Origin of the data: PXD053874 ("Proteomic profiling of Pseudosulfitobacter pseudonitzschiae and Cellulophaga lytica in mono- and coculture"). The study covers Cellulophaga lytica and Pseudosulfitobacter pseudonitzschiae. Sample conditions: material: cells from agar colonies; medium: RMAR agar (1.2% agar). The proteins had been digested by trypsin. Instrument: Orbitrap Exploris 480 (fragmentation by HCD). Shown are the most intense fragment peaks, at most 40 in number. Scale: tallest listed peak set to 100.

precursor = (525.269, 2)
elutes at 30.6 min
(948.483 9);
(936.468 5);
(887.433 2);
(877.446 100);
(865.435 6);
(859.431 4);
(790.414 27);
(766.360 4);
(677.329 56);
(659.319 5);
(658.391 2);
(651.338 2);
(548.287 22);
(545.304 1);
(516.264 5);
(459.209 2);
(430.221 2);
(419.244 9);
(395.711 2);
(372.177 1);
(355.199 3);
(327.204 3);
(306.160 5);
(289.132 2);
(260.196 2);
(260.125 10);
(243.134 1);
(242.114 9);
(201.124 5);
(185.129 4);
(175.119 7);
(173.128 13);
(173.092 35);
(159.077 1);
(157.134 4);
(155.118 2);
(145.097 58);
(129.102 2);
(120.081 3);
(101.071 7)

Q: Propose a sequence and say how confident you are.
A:
1. TASLEELMR (confidence 0.99)

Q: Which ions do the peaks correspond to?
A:
877.446	y7
145.097	a2
677.329	y5
173.092	b2
790.414	y6
548.287	y4
173.128	internal SL-CO
260.125	b3
242.114	b3-H2O
419.244	y3
948.483	y8
175.119	y1
659.319	y5-H2O
201.124	internal SL
306.160	y2
516.264	precursor-H2O^2+
859.431	y7-H2O
355.199	b4-H2O
430.221	y7-H2O^2+
289.132	y2-NH3
459.209	internal SLEE
395.711	y6^2+
372.177	internal LEE
243.134	internal LE
159.077	internal AS